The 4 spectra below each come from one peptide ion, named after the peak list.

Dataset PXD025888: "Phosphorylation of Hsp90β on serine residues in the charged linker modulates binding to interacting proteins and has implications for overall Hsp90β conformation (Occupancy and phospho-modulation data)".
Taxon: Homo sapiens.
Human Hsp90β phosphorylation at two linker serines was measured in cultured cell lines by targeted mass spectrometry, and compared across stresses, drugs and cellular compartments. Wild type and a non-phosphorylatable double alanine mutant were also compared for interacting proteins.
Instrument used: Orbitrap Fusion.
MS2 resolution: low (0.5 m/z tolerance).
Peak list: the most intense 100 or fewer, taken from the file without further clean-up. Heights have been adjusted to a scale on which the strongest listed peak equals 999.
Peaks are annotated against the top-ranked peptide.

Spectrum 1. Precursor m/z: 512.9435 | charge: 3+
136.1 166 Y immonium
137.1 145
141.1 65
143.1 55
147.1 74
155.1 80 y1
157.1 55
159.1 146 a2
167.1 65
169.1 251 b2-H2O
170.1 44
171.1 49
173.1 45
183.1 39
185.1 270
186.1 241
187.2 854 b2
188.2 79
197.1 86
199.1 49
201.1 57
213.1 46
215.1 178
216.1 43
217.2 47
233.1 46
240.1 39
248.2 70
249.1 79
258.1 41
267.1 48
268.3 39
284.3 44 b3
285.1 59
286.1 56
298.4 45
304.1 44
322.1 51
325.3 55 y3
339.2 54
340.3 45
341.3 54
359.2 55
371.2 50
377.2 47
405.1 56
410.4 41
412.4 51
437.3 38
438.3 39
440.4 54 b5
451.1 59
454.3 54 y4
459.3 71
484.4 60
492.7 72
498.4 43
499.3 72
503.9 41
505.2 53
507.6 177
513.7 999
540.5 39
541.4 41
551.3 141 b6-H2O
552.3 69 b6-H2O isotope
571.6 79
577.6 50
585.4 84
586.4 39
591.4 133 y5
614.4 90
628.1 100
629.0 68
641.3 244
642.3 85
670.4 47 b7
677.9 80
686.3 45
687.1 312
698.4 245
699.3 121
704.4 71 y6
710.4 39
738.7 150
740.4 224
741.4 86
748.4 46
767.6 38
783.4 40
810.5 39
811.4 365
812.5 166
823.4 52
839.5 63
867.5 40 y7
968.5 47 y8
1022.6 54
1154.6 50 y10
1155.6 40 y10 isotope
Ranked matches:
1) VSPVGETYIHEGLK(+8) (0.99)

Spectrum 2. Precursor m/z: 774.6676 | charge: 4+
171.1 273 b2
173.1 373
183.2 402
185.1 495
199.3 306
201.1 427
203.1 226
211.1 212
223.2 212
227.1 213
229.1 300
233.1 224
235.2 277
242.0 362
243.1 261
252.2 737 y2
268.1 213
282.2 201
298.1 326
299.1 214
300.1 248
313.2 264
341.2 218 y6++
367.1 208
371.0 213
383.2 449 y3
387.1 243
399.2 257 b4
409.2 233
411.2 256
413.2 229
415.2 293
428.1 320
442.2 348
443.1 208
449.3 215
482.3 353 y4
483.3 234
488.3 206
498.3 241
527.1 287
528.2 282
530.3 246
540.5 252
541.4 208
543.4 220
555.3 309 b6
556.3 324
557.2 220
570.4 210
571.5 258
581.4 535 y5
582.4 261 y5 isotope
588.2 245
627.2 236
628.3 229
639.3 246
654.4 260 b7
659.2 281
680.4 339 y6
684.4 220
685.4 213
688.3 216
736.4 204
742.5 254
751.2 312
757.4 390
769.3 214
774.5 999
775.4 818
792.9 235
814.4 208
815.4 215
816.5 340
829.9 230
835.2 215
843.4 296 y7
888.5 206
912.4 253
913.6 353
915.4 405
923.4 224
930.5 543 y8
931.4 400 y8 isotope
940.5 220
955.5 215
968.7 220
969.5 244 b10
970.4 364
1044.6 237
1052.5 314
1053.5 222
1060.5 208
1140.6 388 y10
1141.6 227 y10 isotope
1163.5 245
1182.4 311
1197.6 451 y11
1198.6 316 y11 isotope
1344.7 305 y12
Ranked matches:
1) GLIDGVVEADLVEALQEFGPISYVVVMPK(+8) (0.99)

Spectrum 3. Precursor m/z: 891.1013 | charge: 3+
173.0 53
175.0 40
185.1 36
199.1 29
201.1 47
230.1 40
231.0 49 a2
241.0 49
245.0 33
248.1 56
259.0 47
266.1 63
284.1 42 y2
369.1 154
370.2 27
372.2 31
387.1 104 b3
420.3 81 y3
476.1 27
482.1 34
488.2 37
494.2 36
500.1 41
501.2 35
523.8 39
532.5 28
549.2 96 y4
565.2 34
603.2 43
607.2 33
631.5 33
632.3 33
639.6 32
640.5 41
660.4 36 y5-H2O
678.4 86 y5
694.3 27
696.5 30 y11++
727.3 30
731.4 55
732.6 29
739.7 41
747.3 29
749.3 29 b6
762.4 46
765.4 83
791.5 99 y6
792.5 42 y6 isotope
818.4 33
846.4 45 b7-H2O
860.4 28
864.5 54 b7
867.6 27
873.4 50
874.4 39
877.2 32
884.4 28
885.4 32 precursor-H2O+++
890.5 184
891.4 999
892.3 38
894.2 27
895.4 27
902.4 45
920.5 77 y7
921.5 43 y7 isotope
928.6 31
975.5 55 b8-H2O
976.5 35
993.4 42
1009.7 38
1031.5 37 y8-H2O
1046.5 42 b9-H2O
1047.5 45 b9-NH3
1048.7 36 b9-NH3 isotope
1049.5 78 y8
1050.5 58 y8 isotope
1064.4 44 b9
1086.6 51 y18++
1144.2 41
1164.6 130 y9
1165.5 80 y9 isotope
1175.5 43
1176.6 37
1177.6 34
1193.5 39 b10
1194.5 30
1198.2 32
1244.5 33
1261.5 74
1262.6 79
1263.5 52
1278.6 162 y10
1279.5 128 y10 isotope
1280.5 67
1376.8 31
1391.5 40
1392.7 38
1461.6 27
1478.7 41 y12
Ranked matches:
1) EEQLK(+8)IDEAESLNDEELEEK(+8)EK(+8) (0.99)

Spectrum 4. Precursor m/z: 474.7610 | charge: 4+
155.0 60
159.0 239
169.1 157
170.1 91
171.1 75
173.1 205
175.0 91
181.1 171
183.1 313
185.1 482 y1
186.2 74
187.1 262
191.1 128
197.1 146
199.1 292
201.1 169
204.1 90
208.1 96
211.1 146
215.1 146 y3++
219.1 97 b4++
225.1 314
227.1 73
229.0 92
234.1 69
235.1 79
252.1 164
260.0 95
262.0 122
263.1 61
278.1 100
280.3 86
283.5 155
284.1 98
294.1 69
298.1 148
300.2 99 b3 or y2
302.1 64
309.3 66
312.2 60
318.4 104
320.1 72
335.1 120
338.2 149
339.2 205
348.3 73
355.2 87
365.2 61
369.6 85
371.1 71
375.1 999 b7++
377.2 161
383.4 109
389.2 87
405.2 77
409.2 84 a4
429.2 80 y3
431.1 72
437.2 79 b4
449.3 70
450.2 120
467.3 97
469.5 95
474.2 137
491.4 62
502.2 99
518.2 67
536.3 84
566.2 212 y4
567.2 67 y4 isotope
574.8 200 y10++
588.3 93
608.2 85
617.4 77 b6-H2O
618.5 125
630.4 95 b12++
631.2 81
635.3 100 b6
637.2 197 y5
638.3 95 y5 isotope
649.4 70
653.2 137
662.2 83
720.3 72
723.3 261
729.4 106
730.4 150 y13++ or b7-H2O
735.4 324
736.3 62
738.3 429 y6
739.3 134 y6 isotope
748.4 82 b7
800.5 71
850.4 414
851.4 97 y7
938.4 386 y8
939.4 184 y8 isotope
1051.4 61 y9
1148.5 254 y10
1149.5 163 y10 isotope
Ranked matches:
1) VISHPTLPISITAHEDR(+10) (0.99)